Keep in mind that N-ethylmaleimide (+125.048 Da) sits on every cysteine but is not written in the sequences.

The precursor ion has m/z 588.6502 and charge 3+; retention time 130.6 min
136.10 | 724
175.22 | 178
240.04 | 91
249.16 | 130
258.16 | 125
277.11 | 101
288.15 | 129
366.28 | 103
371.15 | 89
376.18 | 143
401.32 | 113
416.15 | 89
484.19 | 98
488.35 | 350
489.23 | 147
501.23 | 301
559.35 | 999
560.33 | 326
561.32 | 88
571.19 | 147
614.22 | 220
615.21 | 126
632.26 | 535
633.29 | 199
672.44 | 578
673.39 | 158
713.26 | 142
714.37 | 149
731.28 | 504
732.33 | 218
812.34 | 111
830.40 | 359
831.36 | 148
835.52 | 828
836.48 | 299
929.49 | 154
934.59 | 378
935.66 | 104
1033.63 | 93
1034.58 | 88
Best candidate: [Acetyl]-TNDQMVVVYLASLIR [75%] / another sequence or form [25%]
Neutral mass: 1762.929 Da
Matched peaks:
imm(Y)	136.10
y1	175.22
b2-H2O	240.04
b2	258.16
y2	288.15
b6²⁺	366.28
y3	401.32
b7²⁺	416.15
b4-NH3	484.19
y4	488.35
y4 M+1	489.23
b4	501.23
y5	559.35
y5 M+1	560.33
b5-H2O	614.22
b5	632.26
b5 M+1	633.29
y6	672.44
y6 M+1	673.39
b6-H2O	713.26
b6-NH3	714.37
b6	731.28
b6 M+1	732.33
b7-H2O	812.34
b7	830.40
b7 M+1	831.36
y7	835.52
y7 M+1	836.48
b8	929.49
y8	934.59
y8 M+1	935.66
y9	1033.63

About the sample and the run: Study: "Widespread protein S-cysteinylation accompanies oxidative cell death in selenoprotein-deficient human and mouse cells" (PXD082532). Organisms in this study: Homo sapiens and Mus musculus. The sample: extract: in-gel tryptic digest. The proteins had been digested by trypsin. Instrument: Orbitrap Fusion Lumos, HCD. Low-resolution MS/MS; allow 0.5 m/z on fragment masses.